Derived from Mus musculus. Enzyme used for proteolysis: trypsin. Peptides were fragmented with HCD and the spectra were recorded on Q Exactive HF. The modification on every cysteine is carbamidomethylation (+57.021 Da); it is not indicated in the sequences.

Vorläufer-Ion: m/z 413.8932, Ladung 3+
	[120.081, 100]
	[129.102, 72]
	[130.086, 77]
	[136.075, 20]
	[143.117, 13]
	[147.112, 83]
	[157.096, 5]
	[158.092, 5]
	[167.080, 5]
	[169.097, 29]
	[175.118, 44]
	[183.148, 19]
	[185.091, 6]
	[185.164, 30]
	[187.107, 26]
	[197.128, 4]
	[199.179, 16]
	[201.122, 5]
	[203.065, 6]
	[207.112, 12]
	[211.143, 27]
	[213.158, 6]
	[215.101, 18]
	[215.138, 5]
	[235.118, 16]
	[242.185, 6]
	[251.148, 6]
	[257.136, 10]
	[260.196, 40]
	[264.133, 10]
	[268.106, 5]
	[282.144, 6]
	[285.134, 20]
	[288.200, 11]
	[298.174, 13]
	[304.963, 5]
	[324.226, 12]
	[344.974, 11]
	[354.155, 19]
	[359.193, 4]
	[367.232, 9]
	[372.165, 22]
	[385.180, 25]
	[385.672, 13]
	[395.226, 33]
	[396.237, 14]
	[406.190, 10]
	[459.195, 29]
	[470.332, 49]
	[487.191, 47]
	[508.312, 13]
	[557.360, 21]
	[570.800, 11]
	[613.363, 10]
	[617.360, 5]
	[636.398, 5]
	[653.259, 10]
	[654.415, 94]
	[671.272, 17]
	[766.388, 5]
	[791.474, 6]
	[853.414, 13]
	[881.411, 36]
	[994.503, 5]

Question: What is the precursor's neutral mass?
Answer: It comes to 1238.658 Da, via (m/z − 1.00728) × 3.

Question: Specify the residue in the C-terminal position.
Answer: K = lysine.

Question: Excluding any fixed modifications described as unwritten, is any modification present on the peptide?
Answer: No.

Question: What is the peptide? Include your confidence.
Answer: VDSFHPSPLIK, probability 99%

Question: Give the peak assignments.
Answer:
m/z 120.081: immonium F
m/z 129.102: y1-H2O
m/z 130.086: y1-NH3
m/z 147.112: y1
m/z 157.096: internal-PS-CO
m/z 167.080: internal-PS-H2O
m/z 183.148: internal-PL-CO
m/z 185.091: internal-PS
m/z 187.107: a2
m/z 203.065: internal-DS
m/z 211.143: internal-PL
m/z 215.101: b2
m/z 235.118: internal-HP
m/z 242.185: y2-H2O
m/z 257.136: internal-FH-CO
m/z 260.196: y2
m/z 264.133: internal-PSP-H2O
m/z 282.144: internal-PSP
m/z 285.134: internal-FH
m/z 298.174: internal-SPL
m/z 324.226: internal-PLI
m/z 354.155: internal-SFH-H2O
m/z 372.165: internal-SFH
m/z 385.672: b7 2+
m/z 395.226: internal-PSPL
m/z 396.237: y7 2+
m/z 470.332: y4
m/z 487.191: internal-DSFH
m/z 508.312: internal-PSPLI
m/z 557.360: y5
m/z 570.800: y10 2+
m/z 636.398: y6-H2O
m/z 654.415: y6
m/z 791.474: y7

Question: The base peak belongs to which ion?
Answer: Assignment for m/z 120.081: immonium F, i.e. the immonium ion of phenylalanine.